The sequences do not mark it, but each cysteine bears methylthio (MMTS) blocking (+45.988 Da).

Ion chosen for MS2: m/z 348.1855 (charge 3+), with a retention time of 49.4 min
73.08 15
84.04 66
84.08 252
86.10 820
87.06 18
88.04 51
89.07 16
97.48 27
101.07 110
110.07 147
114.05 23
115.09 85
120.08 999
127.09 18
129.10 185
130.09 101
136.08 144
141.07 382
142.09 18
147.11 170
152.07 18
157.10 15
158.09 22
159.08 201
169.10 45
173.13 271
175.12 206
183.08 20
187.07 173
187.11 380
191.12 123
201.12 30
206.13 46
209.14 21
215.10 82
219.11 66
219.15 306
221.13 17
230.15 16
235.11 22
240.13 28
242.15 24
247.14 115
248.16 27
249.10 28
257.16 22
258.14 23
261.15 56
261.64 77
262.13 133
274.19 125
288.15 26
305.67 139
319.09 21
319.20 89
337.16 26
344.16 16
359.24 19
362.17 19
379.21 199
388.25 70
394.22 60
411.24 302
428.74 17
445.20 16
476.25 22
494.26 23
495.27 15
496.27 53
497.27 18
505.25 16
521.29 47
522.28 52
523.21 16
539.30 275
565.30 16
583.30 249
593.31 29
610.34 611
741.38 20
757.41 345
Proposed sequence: ADVFAQHVR
Estimated confidence: 99%
Modifications: none; Chemical formula: C46H71N15O13; Monoisotopic mass: 1041.5356 Da; Precursor mass error: -0.9 ppm; Share of listed intensity explained: 59%; Bond coverage: 7 of 8; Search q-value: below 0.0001; From protein: E3 ubiquitin-protein ligase TOM1 (TOM1, Q03280); Protein positions: 2347-2355; Species: Saccharomyces cerevisiae; Order not fixed by the main ion series: A1-D2
Identified fragments: 84.04: imm Q-NH3, 88.04: imm D, 101.07: imm Q, 110.07: imm H, 120.08: imm F, 158.09: y1-NH3, 159.08: a2, 175.12: y1, 187.07: b2, 187.11: internal-DV-CO, 191.12: internal-FA-CO, 206.13: y3++, 215.10: internal-DV, 219.11: internal-FA, 219.15: internal-VF-CO, 247.14: internal-VF, 257.16: y2-NH3, 258.14: a3, 261.64: y4-NH3++, 274.19: y2, 305.67: y5++, 337.16: internal-AQH, 362.17: internal-DVF, 379.21: y6++, 394.22: y3-NH3, 411.24: y3, 428.74: y7++, 521.29: y4-H2O, 522.28: y4-NH3, 539.30: y4, 593.31: y5-NH3, 610.34: y5, 757.41: y6

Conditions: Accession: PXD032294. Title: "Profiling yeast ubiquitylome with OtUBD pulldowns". Species sampled: Saccharomyces cerevisiae. Experimental condition: material: whole cell lysate, affinity pulldown eluate; medium: YPD; time: mid-exponential phase. Proteolytic enzyme: trypsin. The experiment used Q Exactive as its mass spectrometer.